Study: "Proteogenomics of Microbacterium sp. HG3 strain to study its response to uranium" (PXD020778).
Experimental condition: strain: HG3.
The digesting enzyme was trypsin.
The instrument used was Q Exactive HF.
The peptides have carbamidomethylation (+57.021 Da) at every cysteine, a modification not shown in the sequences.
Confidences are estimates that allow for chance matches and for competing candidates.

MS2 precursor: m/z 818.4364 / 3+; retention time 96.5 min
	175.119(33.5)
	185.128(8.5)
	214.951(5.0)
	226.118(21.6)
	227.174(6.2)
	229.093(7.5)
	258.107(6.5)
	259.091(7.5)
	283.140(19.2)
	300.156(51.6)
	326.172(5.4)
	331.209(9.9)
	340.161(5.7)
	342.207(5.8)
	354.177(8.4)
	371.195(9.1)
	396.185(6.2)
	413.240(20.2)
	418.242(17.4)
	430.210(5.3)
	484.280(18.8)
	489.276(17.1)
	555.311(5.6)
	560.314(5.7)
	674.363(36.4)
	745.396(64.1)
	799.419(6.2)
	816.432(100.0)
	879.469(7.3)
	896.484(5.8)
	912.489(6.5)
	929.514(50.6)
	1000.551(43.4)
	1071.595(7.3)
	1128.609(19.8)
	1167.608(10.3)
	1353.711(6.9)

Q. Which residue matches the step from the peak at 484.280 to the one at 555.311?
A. Gap: 71.031 | Match: alanine (A) | Residue mass: 71.037

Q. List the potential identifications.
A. ADLLAANGGIFGPQGAAIAANAASGVR
Confidence in the match: secure, 99%

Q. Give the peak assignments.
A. 816.432 [y9], 745.396 [y8], 300.156 [b3], 929.514 [y10], 1000.551 [y11], 674.363 [y7], 175.119 [y1], 226.118 [internal-PQ], 413.240 [b4], 1128.609 [y13], 283.140 [internal-GPQ], 484.280 [b5], 418.242 [y4], 489.276 [y5], 331.209 [y3], 185.128 [internal-LA], 354.177 [internal-PQGA], 229.093 [internal-NGG], 1071.595 [y12], 879.469 [b10-NH3], 1353.711 [y15], 912.489 [y10-NH3], 227.174 [internal-LL], 799.419 [y9-NH3], 896.484 [b10], 560.314 [y6], 340.161 [internal-GPQG], 555.311 [b6], 430.210 [internal-FGPQ]

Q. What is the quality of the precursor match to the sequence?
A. The computed m/z is 818.4347; the error is therefore +2.1 ppm.

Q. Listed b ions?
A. b3, b4, b5, b6 and b10.